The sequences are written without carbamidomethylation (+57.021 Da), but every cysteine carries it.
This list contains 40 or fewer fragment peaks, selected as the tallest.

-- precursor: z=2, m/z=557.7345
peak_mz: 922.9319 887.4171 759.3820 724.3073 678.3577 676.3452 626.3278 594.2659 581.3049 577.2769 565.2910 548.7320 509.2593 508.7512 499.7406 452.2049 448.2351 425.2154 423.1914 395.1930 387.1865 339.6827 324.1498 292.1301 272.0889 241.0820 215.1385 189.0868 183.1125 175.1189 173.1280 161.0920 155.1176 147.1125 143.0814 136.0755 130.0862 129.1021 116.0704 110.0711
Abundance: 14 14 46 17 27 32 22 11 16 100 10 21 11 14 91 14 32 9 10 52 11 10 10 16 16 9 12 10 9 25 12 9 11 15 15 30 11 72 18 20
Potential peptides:
1) QET[Phospho]VECLR (99%)
Elemental formula: C41H72N13O19PS | Theoretical neutral mass: 1113.4526 Da | Precursor mass error: +1.7 ppm | Intensity explained: 31% | Backbone bonds with an ion: 4 of 7 | Source protein: Calcium/calmodulin-dependent protein kinase type II subunit gamma (Camk2g, Q923T9) | Location: 285-292 | Neutral mass: 1113.454 Da
Peak annotations:
175.1189  y1
241.0820  b2-NH3
448.2351  y3
508.7512  p-H3PO4^2+
548.7320  p-H2O^2+
577.2769  y4
676.3452  y5
759.3820  y6-H3PO4

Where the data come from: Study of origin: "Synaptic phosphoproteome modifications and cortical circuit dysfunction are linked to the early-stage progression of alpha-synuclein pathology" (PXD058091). The origin of the sample is Mus musculus. Recorded for this sample: strain: C57; material: sensorimotor cortex homogenate; treatment: monomeric alpha-synuclein (control); time: 3 months post-injection; extract: phosphopeptide enrichment (PolyMAC). The proteins were cleaved with trypsin. Acquisition: HCD on Orbitrap Fusion Lumos.